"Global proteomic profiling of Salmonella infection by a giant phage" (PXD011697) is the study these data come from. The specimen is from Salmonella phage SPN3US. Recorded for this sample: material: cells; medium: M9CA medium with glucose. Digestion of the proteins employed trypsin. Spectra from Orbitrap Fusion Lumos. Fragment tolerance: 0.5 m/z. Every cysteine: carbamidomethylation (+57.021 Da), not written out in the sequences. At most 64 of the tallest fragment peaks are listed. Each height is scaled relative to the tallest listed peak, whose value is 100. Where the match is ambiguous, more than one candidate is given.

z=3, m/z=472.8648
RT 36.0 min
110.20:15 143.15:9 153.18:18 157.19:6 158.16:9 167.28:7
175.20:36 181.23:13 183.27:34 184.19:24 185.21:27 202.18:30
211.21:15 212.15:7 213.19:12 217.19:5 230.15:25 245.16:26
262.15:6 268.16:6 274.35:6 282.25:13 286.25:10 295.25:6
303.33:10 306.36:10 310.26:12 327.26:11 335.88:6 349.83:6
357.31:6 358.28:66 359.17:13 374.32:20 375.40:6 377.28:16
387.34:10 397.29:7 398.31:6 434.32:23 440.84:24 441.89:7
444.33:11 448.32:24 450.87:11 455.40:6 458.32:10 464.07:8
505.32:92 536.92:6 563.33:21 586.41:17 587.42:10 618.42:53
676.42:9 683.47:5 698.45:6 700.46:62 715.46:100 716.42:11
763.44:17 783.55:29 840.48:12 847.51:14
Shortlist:
1) NDDGDHSLDAAMR (99%)
Modified residues: none; Theoretical neutral mass: 1415.5736 Da; Intensity explained: 27%; Backbone bonds with an ion: 10 of 12
Peak assignments:
110.20:15[imm H] 143.15:9[unassigned] 153.18:18[unassigned] 157.19:6[y1-H2O] 158.16:9[y1-NH3] 167.28:7[unassigned]
175.20:36[y1] 181.23:13[unassigned] 183.27:34[unassigned] 184.19:24[unassigned] 185.21:27[unassigned] 202.18:30[a2]
211.21:15[unassigned] 212.15:7[unassigned] 213.19:12[unassigned] 217.19:5[unassigned] 230.15:25[b2] 245.16:26[unassigned]
262.15:6[unassigned] 268.16:6[unassigned] 274.35:6[unassigned] 282.25:13[y5++] 286.25:10[unassigned] 295.25:6[unassigned]
303.33:10[unassigned] 306.36:10[y2] 310.26:12[unassigned] 327.26:11[unassigned] 335.88:6[unassigned] 349.83:6[unassigned]
357.31:6[unassigned] 358.28:66[y10+++] 359.17:13[unassigned] 374.32:20[unassigned] 375.40:6[unassigned] 377.28:16[y3]
387.34:10[unassigned] 397.29:7[unassigned] 398.31:6[unassigned] 434.32:23[unassigned] 440.84:24[unassigned] 441.89:7[unassigned]
444.33:11[unassigned] 448.32:24[y4] 450.87:11[y8++] 455.40:6[unassigned] 458.32:10[unassigned] 464.07:8[unassigned]
505.32:92[unassigned] 536.92:6[y10++] 563.33:21[y5] 586.41:17[unassigned] 587.42:10[unassigned] 618.42:53[unassigned]
676.42:9[y6] 683.47:5[unassigned] 698.45:6[unassigned] 700.46:62[unassigned] 715.46:100[unassigned] 716.42:11[unassigned]
763.44:17[y7] 783.55:29[unassigned] 840.48:12[unassigned] 847.51:14[unassigned]